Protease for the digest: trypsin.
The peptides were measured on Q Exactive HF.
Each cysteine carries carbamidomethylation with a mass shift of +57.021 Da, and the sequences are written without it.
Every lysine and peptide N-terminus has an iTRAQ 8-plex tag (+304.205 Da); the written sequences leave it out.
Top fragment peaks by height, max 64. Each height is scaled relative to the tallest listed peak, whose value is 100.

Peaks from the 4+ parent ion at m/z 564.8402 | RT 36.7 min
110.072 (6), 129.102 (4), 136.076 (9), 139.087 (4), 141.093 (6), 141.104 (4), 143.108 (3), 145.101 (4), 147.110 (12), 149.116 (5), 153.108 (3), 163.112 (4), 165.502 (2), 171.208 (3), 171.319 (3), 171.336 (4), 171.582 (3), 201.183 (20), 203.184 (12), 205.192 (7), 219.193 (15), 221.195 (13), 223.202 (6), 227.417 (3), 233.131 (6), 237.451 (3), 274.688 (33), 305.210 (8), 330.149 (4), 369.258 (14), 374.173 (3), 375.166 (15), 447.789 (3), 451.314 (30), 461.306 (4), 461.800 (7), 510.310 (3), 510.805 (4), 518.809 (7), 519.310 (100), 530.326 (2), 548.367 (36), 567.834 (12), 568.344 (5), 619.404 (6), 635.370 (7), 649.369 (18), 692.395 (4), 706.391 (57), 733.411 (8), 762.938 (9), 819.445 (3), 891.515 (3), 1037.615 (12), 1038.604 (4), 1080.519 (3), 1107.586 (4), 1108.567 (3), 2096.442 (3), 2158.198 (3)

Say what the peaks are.
451.31 y1, 548.37 y2, 274.69 y2^2, 619.40 y3, 369.26 b1^2, 461.80 b3^2, 1037.62 b4, 519.31 b4^2, 567.83 b5^2, 649.37 b6^2, 706.39 b7^2, 762.94 b8^2, 510.31 b4-H2O^2, 375.17 int PYN, 136.08 immonium Y, 305.21 whole tag

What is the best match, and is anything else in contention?
KGQDPYNILAPK
Posterior probability: 0.99

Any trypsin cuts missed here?
1 missed: after K1.